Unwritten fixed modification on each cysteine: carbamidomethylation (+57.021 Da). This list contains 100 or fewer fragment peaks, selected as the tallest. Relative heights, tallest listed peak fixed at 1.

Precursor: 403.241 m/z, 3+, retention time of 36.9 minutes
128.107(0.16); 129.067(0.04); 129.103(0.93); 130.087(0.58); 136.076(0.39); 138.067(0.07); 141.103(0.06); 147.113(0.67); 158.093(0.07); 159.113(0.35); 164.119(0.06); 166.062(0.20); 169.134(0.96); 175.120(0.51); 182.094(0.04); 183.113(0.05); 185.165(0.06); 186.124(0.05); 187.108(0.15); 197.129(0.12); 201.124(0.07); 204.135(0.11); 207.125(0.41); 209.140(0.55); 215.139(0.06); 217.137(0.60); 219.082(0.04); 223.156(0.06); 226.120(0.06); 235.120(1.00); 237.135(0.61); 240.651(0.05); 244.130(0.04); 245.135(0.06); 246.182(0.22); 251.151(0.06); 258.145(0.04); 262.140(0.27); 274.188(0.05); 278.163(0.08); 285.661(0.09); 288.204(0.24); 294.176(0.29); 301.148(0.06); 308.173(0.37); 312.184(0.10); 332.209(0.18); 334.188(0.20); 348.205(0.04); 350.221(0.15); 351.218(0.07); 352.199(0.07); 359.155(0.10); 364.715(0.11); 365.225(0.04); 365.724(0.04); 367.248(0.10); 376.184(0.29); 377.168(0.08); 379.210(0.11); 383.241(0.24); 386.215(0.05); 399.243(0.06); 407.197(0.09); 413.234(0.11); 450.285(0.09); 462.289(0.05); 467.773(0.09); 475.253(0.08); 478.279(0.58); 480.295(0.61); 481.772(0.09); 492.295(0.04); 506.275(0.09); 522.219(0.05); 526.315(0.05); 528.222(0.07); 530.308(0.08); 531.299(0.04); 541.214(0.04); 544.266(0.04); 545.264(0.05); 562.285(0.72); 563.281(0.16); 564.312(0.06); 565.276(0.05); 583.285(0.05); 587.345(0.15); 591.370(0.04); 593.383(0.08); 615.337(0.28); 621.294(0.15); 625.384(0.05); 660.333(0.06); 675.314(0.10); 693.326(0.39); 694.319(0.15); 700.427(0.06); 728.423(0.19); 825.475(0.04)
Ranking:
1) HVLQHLPHVK - 99%
PTMs: none
Chemical formula: C56H90N18O12
Calculated mass: 1206.6986 Da
Backbone bonds with an ion: 8 of 9
Assigned peaks: 129.103 = y1-H2O+, 130.087 = y1-NH3+, 147.113 = y1+, 209.140 = a2+, 237.135 = b2+, 240.651 = y4++, 246.182 = y2+, 308.173 = b5++, 332.209 = b3-H2O+, 334.188 = internal-PHV, 348.205 = internal-HLP, 350.221 = b3+, 364.715 = b6++, 365.724 = y6++, 379.210 = internal-LQH, 383.241 = y3+, 450.285 = a4+, 478.279 = b4+, 480.295 = y4+, 481.772 = b8++, 492.295 = internal-LQHL, 587.345 = a5+, 593.383 = y5+, 615.337 = b5+, 700.427 = a6+, 728.423 = b6+, 825.475 = b7+

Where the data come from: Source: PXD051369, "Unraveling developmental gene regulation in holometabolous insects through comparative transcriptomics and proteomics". Source species: Bombyx mori. Developmental time course of the silkworm Bombyx mori covering egg, larval, pupal and adult stages, profiled by paired proteomics and 3' RNA-seq from the same whole-animal samples. Five pooled replicates per timepoint were measured by label-free single-shot proteomics to characterise stage-specific protein dynamics and compare them with transcripts and with Drosophila melanogaster. The sample: material: whole animal; time: pupa, day 3 post-pupation; stage: pupa. The peptides result from digestion with trypsin. Data were collected with HCD fragmentation on Orbitrap Exploris 480.